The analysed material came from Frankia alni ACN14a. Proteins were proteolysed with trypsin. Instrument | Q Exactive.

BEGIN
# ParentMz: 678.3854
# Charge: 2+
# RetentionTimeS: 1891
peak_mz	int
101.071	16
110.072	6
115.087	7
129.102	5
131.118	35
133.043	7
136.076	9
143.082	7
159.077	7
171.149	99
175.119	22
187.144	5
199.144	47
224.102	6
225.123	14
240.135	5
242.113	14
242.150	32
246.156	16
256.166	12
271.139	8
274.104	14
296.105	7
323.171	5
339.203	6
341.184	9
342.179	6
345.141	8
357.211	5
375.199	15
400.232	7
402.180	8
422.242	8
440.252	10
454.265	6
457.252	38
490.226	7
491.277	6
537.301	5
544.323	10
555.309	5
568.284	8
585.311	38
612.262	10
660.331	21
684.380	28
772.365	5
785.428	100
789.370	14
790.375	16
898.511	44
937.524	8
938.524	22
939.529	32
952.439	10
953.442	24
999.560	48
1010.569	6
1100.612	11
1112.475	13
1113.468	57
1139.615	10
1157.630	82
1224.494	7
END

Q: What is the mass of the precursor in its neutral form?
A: 1354.756 Da = 2 × (m/z − 1.00728).

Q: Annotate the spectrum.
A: 785.428 [y7+], 171.149 [a2+], 1157.630 [y11+], 999.560 [y9+], 199.144 [b2+], 898.511 [y8+], 585.311 [y5+], 457.252 [y4+], 684.380 [y6+], 938.524 [b10-H2O+], 175.119 [y1+], 101.071 [imm. Q], 256.166 [b3+], 1100.612 [y10+], 440.252 [b5-H2O+], 1139.615 [y11-H2O+], 568.284 [y5-NH3+], 400.232 [y3+], 159.077 [GT internal], 491.277 [y9-H2O++], 339.203 [b4-H2O+], 357.211 [b4+]

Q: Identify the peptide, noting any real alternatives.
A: VVGTTITVQGPQR
Match probability: 0.99
Likely co-fragmented peptide: LQC(+57.02)YEGLDEAR/2 at m/z 677.31, with 242.150 [b2+], 246.156 [y2+], 375.199 [y3+], 402.180 [b3+], 490.226 [y4+], 660.331 [y6+], 789.370 [y7+], 952.439 [y8+], 1112.475 [y9+]